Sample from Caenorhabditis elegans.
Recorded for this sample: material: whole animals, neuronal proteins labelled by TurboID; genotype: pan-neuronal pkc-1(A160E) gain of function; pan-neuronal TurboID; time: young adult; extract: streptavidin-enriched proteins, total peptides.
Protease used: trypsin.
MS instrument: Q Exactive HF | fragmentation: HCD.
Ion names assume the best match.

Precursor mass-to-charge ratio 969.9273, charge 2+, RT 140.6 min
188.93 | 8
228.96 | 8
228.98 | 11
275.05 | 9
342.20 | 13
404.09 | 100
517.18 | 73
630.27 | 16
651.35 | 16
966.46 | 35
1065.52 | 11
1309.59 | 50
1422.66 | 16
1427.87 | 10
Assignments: y5 at 651.35; y8 +AED at 966.46; y9 +V at 1065.52; y11 +DE at 1309.59; b2 +C[+39.9949]M at 275.05; b3 +E at 404.09; b4 +L at 517.18; b5 +I at 630.27; int(LID) at 342.20
Best match: C[+39.9949]MELIDEVAEDKDNFK
Match probability: 0.40
Next best: none in contention
Precursor neutral mass: 1937.840 Da